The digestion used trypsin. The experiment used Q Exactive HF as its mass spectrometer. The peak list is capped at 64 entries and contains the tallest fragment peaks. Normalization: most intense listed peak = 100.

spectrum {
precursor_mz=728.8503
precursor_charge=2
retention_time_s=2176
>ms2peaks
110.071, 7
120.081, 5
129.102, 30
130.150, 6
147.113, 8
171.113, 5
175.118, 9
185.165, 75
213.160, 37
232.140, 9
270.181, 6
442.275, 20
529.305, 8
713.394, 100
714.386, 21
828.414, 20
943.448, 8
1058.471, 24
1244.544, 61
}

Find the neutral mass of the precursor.
Neutral mass: 1455.686 Da; formula: (m/z − 1.00728) × 2.

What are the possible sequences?
VLGEDDDPSSPIGR (high)

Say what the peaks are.
y(1) = 175.118; y(2) = 232.140; y(4) = 442.275; y(5) = 529.305; y(7) = 713.394; y(8) = 828.414; y(9) = 943.448; y(10) = 1058.471; y(12) = 1244.544; b(2) = 213.160; b(3) = 270.181; a(2) = 185.165; int(LG) = 171.113